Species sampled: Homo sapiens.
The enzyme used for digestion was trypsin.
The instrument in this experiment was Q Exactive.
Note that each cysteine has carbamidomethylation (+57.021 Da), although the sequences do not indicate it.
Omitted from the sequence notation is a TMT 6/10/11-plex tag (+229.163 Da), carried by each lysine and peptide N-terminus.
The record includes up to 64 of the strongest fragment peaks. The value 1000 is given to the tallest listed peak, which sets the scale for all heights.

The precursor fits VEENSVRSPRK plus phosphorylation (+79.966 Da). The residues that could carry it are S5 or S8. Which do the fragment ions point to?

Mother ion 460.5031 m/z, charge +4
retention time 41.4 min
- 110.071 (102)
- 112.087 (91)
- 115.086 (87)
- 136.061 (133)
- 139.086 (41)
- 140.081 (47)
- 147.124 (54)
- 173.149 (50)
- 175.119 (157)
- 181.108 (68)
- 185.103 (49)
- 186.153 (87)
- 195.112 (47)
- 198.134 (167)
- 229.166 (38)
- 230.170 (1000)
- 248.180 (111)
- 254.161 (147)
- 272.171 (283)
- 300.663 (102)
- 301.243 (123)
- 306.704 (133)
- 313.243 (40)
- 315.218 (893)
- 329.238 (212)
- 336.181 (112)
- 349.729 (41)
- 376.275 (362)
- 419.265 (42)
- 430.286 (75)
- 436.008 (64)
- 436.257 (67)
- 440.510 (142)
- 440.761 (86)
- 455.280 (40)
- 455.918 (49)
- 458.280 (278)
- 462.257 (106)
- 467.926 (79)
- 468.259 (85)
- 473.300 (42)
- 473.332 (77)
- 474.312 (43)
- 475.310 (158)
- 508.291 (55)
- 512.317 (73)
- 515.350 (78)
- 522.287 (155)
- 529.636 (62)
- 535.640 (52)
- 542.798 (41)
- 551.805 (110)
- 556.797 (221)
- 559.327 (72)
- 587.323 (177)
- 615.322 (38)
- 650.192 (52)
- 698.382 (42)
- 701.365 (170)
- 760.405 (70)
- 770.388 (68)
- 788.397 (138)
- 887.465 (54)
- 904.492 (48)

b7^2 at 522.287, b5 at 788.397 and b6 at 887.465 will fit S8 but will not fit S5. Site assignment: S8 (VEENSVRS[+79.9663]PRK).

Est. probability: 99%
Ion assignments:
| m/z | ion |
|---|---|
| 230.170 | whole tag |
| 315.218 | y3^2 |
| 376.275 | y1 |
| 458.280 | b2 |
| 556.797 | b8-H3PO4^2 |
| 329.238 | b1 |
| 587.323 | b3 |
| 701.365 | b4 |
| 522.287 | b7^2 |
| 254.161 | internal-PR |
| 788.397 | b5 |
| 306.704 | y3-NH3^2 |
| 301.243 | a1 |
| 112.087 | Imm-R-NH3 |
| 468.259 | y5-NH3^2 |
| 515.350 | y2-NH3 |
| 430.286 | a2 |
| 559.327 | a3 |
| 760.405 | a5 |
| 770.388 | b5-H2O |
| 436.257 | p-H3PO4^4 iso1 |
| 436.008 | p-H3PO4^4 |
| 887.465 | b6 |
| 349.729 | y4-H3PO4^2 |